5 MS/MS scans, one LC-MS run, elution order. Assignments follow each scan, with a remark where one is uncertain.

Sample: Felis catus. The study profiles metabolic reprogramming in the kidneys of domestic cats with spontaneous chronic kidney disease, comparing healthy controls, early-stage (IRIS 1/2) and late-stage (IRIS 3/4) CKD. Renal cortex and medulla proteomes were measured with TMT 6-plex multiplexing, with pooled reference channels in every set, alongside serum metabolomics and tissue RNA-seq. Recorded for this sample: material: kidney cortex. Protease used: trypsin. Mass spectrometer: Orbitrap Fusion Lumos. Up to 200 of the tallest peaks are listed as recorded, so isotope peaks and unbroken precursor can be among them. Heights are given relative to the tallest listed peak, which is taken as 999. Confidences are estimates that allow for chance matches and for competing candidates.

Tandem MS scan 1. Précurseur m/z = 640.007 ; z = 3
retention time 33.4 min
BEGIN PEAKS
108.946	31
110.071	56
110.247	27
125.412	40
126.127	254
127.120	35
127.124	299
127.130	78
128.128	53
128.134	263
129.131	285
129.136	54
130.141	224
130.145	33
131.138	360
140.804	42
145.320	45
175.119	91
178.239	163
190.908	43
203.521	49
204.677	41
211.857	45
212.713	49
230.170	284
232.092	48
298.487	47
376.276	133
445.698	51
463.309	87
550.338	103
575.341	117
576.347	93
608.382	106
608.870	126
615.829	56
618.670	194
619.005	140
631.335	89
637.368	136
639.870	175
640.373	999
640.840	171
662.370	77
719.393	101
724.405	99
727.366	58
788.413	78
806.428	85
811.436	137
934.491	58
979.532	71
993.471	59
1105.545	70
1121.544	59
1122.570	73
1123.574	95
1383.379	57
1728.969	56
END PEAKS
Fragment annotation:
126.127	tag reporter
127.120	tag reporter
127.124	tag reporter
127.130	tag reporter
128.128	tag reporter
128.134	tag reporter
129.131	tag reporter
129.136	tag reporter
130.141	tag reporter
130.145	tag reporter
131.138	tag reporter
230.170	tag ion
232.092	internal-SGS
376.276	y1+
463.309	y2+
550.338	y3+
575.341	b3+
576.347	b3+ isotope
637.368	y4+
662.370	b4+
719.393	b5+
724.405	y5+
788.413	b6-H2O+
806.428	b6+
811.436	y6+
934.491	b7+
Best match: (tmt)-TLMSGSQATSSSSSK(tmt) isolated at M+1
Assignment confidence: 0.99
Could also be: nothing close
Organism: Felis catus

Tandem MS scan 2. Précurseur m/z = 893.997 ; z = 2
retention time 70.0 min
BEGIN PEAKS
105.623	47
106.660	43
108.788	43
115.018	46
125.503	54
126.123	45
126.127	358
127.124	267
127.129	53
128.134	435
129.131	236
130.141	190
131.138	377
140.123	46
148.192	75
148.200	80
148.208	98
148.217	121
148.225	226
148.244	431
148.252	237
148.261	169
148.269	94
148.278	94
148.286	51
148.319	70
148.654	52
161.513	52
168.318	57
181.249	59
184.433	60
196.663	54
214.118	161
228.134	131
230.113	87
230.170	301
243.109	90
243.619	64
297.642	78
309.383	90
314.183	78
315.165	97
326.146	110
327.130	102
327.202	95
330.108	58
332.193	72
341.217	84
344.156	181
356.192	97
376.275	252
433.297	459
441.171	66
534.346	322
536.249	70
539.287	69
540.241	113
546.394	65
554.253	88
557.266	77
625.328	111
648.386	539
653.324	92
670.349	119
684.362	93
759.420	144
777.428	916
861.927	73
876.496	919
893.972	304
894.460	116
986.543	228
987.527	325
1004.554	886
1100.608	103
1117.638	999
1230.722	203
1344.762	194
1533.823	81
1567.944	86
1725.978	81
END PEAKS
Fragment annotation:
126.123	tag reporter
126.127	tag reporter
127.124	tag reporter
127.129	tag reporter
128.134	tag reporter
129.131	tag reporter
130.141	tag reporter
131.138	tag reporter
214.118	b2+
228.134	internal-NL
230.113	internal-TQ
230.170	tag ion
243.109	internal-QN
315.165	b3+
326.146	internal-NTQ-H2O
341.217	internal-NLL
344.156	internal-NTQ
356.192	internal-QNL
376.275	y1+
433.297	y2+
534.346	y3+
540.241	b5-NH3+
557.266	b5+
648.386	y4+
653.324	b6-NH3+
670.349	b6+
759.420	y5-H2O+
777.428	y5+
876.496	y6+
986.543	y7-H2O+
987.527	y7-NH3+
1004.554	y7+
1100.608	y8-NH3+
1117.638	y8+
1230.722	y9+
1344.762	y10+
Best match: VNTQNLLQVENTGK(tmt)
Assignment confidence: 0.99
Could also be: nothing close
Organism: Felis catus

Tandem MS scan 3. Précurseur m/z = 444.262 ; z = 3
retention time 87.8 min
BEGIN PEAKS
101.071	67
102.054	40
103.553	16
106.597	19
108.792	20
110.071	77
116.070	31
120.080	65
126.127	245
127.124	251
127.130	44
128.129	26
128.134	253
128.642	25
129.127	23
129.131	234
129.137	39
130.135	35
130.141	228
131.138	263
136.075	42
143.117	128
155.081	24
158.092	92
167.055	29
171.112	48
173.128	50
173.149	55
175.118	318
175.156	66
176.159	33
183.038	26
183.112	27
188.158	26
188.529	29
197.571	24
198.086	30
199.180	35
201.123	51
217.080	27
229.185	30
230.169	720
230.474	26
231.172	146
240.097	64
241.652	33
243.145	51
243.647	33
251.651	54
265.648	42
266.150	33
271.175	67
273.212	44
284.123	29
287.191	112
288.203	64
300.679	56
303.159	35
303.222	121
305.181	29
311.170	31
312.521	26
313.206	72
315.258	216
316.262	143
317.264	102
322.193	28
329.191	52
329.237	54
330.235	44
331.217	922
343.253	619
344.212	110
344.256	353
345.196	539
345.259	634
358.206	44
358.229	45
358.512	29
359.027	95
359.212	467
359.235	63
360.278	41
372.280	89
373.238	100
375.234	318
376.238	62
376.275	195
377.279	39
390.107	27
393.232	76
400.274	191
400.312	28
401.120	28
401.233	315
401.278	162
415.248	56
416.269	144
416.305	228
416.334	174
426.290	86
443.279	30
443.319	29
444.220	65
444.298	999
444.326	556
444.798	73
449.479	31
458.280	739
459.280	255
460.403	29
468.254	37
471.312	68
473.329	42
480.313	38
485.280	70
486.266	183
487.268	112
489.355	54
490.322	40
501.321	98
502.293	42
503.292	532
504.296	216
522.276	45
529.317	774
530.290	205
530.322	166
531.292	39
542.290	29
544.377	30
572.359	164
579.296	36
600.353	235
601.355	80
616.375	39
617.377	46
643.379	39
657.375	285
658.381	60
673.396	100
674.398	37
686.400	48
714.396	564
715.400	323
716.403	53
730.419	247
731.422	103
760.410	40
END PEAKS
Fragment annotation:
101.071	imm(Q)
126.127	tag reporter
127.124	tag reporter
127.130	tag reporter
128.129	tag reporter
128.134	tag reporter
129.127	tag reporter
129.131	tag reporter
129.137	tag reporter
130.135	tag reporter
130.141	tag reporter
131.138	tag reporter
143.117	internal-GL-CO
158.092	y1-NH3+
171.112	internal-GL
173.128	internal-SL-CO
175.118	y1+
183.112	internal-SL-H2O
201.123	internal-SL
230.169	tag ion
231.172	tag ion isotope
243.145	y4-H2O++
243.647	y4-H2O++ isotope
271.175	y2-NH3+
288.203	y2+
315.258	a1+
343.253	b1+
358.206	y3-NH3+
375.234	y3+
376.238	y3+ isotope
401.233	y8++
458.280	b2+
459.280	b2+ isotope
485.280	y4-H2O+
486.266	y4-NH3+
487.268	y4-NH3+ isotope
501.321	a3+
503.292	y4+
504.296	y4+ isotope
529.317	b3+
530.322	b3+ isotope
572.359	a4+
600.353	b4+
601.355	b4+ isotope
616.375	y5+
617.377	y5+ isotope
657.375	b5+
658.381	b5+ isotope
673.396	y6+
674.398	y6+ isotope
686.400	a6+
714.396	b6+
715.400	b6+ isotope
716.403	b6+ 2nd isotope
730.419	y7+
731.422	y7+ isotope
Best match: (tmt)-LDAAGGLQSLR isolated at M+1
Assignment confidence: 0.99
Could also be: nothing close

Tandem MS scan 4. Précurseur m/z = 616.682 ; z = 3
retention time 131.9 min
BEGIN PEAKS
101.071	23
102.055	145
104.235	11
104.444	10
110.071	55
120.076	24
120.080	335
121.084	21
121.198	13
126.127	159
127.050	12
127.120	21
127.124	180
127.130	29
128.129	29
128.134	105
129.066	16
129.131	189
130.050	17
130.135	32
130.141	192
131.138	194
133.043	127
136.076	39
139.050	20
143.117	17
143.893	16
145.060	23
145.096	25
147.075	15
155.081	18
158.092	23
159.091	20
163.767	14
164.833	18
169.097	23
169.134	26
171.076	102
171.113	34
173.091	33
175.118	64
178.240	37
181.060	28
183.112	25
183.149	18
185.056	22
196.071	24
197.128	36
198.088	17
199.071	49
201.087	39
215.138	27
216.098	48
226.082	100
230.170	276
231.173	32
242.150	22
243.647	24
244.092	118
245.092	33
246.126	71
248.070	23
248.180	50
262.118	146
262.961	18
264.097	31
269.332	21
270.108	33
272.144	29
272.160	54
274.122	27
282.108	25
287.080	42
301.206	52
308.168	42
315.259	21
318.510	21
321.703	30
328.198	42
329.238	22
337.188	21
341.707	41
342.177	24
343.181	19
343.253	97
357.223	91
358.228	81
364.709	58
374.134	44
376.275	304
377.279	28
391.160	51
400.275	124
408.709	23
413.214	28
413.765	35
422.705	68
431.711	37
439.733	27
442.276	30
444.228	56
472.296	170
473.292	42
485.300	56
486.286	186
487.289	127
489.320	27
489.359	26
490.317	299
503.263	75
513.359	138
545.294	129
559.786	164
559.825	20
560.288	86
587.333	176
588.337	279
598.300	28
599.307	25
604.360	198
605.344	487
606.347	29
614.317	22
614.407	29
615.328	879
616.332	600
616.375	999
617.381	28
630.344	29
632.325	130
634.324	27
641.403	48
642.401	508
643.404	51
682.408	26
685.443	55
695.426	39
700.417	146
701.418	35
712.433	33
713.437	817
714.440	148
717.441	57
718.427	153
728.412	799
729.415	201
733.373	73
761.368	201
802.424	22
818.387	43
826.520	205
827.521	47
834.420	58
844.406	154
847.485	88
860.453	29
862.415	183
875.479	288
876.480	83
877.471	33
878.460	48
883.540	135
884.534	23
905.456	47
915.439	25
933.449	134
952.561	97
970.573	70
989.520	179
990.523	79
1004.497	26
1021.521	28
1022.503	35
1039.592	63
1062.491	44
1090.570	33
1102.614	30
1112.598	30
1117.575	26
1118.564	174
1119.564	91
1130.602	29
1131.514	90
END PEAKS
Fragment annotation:
102.055	imm(E)
126.127	tag reporter
127.120	tag reporter
127.124	tag reporter
127.130	tag reporter
128.129	tag reporter
128.134	tag reporter
129.131	tag reporter
130.135	tag reporter
130.141	tag reporter
131.138	tag reporter
133.043	imm(C(cam))
230.170	tag ion
231.173	tag ion isotope
242.150	internal-ALG
301.206	b1+
376.275	y1+
377.279	y1+ isotope
400.275	b2+
439.733	y5++
473.292	y2-NH3+
490.317	y2+
513.359	b3+
559.786	y8-NH3++
560.288	y8-NH3++ isotope
587.333	y3-H2O+
605.344	y3+
606.347	y3+ isotope
614.407	a4+
642.401	b4+
643.404	b4+ isotope
685.443	a5+
695.426	b5-H2O+
700.417	y4-H2O+
701.418	y4-H2O+ isotope
713.437	b5+
714.440	b5+ isotope
718.427	y4+
826.520	b6+
827.521	b6+ isotope
878.460	y5+
883.540	b7+
952.561	b8-H2O+
970.573	b8+
1004.497	y7-H2O+
1022.503	y7+
1102.614	a9+
1112.598	b9-H2O+
1117.575	y8-H2O+
1118.564	y8-NH3+
1119.564	y8-NH3+ isotope
1130.602	b9+
Best match: (tmt)-AVLEALGSC(cam)LN(deam)NK(tmt)
Assignment confidence: 0.95
Could also be: nothing close
Organism: Felis catus

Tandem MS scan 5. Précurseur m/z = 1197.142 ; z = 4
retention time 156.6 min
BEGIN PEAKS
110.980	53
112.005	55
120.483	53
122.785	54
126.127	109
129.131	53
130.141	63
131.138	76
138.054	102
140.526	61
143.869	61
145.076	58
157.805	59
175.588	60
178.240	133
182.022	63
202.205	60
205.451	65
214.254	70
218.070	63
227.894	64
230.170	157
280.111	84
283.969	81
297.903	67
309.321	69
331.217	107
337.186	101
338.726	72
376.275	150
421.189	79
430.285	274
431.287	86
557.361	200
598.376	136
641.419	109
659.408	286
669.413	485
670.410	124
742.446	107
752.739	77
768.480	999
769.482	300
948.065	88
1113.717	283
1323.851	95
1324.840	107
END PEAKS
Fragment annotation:
126.127	tag reporter
129.131	tag reporter
130.141	tag reporter
131.138	tag reporter
230.170	tag ion
331.217	b1+
376.275	y1+
421.189	internal-IC(cam)F
430.285	b2+
431.287	b2+ isotope
557.361	y5++
598.376	b4+
641.419	a5+
659.408	y3+
669.413	b5+
670.410	b5+ isotope
742.446	y8++
768.480	b6+
769.482	b6+ isotope
948.065	y12++
1113.717	y5+
1323.851	y7+
Best match: (tmt)-TVPAAVP(ox)GIC(cam)FLSGGMSEEDATLNLNAINLC(cam)PLPK(tmt)PWK(tmt) isolated at M+1
Assignment confidence: 0.50
Could also be: (tmt)-TVPAAVPGIC(cam)FLSGGM(ox)SEEDATLNLNAINLC(cam)PLPK(tmt)PWK(tmt) isolated at M+1 - 0.40
Same sequence; the site is what is uncertain.
Organism: Felis catus